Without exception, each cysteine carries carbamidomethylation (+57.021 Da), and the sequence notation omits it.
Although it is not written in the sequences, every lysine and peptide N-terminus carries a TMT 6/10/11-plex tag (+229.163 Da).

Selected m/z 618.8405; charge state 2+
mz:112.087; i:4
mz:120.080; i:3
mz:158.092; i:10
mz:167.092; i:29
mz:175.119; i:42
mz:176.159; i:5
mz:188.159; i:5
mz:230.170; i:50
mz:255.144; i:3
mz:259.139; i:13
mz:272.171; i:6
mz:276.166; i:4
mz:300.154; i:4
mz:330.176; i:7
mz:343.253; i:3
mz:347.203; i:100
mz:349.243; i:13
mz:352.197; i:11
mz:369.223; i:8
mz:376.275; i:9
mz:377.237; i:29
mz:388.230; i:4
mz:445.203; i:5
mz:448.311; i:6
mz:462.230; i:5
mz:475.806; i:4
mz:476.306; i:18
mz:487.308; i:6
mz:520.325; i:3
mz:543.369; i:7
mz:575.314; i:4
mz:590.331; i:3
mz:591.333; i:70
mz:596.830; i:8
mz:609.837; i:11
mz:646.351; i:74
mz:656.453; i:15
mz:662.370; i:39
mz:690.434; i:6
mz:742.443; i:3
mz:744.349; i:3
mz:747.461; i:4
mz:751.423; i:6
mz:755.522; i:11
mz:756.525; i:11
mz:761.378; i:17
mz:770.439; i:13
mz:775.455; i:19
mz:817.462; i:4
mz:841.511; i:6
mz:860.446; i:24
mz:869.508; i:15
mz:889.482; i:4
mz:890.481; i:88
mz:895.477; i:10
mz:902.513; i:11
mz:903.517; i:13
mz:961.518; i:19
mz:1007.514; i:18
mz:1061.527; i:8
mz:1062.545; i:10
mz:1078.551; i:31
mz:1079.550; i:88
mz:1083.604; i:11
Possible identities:
#1 FVDALN[+0.9840]ATR, 99%
Modifications: deamidation on N6 | Formula: C52[13C]4H90N13[15N]O17 | Calculated mass: 1235.6713 Da | Intensity explained: 63% | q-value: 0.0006 | Precursor neutral mass: 1235.666 Da | Order not shown by the fragments: none
Fragment annotation:
| m/z | ion |
|---|---|
| 175.119 | y1 |
| 276.166 | y2 |
| 347.203 | y3 |
| 462.230 | y4 |
| 575.314 | y5 |
| 646.351 | y6 |
| 761.378 | y7 |
| 860.446 | y8 |
| 377.237 | b1 |
| 476.306 | b2 |
| 591.333 | b3 |
| 662.370 | b4 |
| 775.455 | b5 |
| 890.481 | b6 |
| 961.518 | b7 |
| 158.092 | y1-NH3 |
| 259.139 | y2-NH3 |
| 330.176 | y3-NH3 |
| 445.203 | y4-NH3 |
| 744.349 | y7-NH3 |
| 349.243 | a1 |
| 448.311 | a2 |
| 747.461 | a5 |
| 609.837 | precursor-H2O++ |
| 300.154 | int(DAL) |
| 112.087 | immonium R-NH3 |
| 120.080 | immonium F |
| 230.170 | intact tag |

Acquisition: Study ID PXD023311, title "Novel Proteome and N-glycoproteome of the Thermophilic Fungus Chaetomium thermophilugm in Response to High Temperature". Sampled organism(s): Thermochaetoides thermophila. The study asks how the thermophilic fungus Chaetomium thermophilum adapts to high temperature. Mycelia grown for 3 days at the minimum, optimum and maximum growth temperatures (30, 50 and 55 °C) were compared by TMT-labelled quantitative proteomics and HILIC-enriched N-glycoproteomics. Sample details: strain: CGMCC 3.17990; material: mycelium; medium: CCM medium; time: 3 days growth; temperature: 30, 50 and 55 °C mixed in one TMT set; fraction: 17. Digestion of the proteins employed trypsin. Instrument = Q Exactive Plus; fragmentation = HCD.